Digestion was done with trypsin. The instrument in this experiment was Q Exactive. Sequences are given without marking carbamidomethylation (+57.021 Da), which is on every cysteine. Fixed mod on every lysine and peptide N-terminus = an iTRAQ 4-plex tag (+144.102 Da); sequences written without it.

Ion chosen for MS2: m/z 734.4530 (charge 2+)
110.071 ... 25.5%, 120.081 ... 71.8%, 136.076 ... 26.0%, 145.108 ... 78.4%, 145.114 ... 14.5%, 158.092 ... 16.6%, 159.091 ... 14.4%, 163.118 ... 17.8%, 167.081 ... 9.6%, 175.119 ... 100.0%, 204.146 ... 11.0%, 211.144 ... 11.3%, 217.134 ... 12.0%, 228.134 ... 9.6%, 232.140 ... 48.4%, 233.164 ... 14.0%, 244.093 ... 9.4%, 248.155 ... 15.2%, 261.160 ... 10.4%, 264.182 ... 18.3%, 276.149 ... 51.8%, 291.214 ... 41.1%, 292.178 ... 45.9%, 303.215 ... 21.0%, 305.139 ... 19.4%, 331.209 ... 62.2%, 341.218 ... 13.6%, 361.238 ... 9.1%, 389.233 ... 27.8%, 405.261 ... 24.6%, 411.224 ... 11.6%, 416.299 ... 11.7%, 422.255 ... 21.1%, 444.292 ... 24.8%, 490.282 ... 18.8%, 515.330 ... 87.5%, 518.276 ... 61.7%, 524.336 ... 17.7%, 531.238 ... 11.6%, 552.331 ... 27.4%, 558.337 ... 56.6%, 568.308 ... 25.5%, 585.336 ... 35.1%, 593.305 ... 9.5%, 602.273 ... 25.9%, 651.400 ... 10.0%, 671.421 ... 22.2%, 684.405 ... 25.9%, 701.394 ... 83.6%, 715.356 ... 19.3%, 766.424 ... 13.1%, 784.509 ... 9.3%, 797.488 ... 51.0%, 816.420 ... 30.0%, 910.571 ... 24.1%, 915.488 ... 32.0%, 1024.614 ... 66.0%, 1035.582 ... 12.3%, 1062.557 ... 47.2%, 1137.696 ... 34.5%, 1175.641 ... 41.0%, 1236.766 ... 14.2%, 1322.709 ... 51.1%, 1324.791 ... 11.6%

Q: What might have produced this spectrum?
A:
* SVINIIVPLAER (confidence 0.99)

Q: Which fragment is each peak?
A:
145.108,cleaved tag
158.092,y1-NH3
175.119,y1
204.146,a1
232.140,b1
303.215,a2
331.209,b2
341.218,internal INI
411.224,internal PLAE
416.299,a3
444.292,b3
558.337,b4
568.308,y5-NH3
585.336,y5
671.421,b5
684.405,y6
784.509,b6
797.488,y7
910.571,y8
1024.614,y9
1137.696,y10
1236.766,y11

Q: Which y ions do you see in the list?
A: y1, y5, y6, y7, y8, y9, y10 and y11.